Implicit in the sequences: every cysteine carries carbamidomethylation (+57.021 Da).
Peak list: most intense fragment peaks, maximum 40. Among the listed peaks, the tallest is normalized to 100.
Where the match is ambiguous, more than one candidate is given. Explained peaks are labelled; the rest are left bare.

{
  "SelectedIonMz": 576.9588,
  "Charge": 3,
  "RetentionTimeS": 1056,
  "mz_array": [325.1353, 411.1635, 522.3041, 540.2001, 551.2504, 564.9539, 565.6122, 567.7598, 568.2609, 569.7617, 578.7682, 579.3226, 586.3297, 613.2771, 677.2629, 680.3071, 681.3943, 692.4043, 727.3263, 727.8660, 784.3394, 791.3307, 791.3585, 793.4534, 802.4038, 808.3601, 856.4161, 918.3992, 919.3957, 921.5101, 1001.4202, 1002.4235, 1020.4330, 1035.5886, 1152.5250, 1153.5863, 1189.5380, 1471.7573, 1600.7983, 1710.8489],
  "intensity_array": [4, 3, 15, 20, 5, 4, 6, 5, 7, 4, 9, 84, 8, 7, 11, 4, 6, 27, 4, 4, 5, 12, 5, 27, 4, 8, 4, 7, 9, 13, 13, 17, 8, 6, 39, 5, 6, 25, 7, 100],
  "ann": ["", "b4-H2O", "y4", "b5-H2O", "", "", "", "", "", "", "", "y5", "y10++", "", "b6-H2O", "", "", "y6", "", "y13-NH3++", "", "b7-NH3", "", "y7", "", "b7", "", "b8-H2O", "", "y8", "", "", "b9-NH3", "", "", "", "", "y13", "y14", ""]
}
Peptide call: QEGNEHLQTIGSIFR [high, 99%]
Modified residues: none; Molecular formula: C74H117N23O25; Calculated mass: 1727.8591 Da; Mass error: -2.6 ppm; Matched intensity: 50%; Cleavages seen: 8 of 14; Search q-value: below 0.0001; Protein: Sulfatase (Amuc_1118, B2UR59); Position in protein: 345-359; Stretches of unproven order: G3-E5, H6-L7, S12-R15

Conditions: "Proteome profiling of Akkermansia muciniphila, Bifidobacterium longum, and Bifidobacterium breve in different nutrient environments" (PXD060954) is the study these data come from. Species sampled: Akkermansia muciniphila ATCC BAA-835. The sample: strain: ATCC BAA-835; treatment: monoculture; medium: BHI base medium; material: cell pellet; time: 24 h. The digestion used trypsin. Run on timsTOF Pro.